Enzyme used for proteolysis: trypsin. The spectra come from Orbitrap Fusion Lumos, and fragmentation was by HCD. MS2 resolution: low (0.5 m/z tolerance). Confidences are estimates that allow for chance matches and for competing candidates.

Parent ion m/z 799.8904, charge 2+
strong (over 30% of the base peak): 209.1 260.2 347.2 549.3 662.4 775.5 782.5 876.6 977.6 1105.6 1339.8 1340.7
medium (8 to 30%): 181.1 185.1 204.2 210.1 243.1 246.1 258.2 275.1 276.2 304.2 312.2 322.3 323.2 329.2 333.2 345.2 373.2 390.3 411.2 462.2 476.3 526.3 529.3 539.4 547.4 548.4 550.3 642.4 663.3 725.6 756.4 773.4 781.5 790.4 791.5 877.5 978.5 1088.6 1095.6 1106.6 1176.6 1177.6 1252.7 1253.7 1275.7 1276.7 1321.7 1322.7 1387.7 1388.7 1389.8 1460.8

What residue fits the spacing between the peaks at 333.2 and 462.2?
The spacing of 129.0 matches glutamate (E), whose residue mass is 129.0.

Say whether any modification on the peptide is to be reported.
Nope.

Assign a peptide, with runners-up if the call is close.
MQSFQTTLISEEGK
Conf.: secure

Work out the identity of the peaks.
y2 = 204.2; b2-NH3 = 243.1; b2 = 260.2; b3-H2O = 329.2; y3 = 333.2; b3 = 347.2; y4 = 462.2; b4-H2O = 476.3; y5 = 549.3; y5 isotope = 550.3; y6 = 662.4; y6 isotope = 663.3; y7 = 775.5; y8 = 876.6; y8 isotope = 877.5; y9 = 977.6; y9 isotope = 978.5; y10-NH3 = 1088.6; y10 = 1105.6; y10 isotope = 1106.6; y11 = 1252.7; y11 isotope = 1253.7; y12-H2O = 1321.7; y12-NH3 = 1322.7; y12 = 1339.8; y12 isotope = 1340.7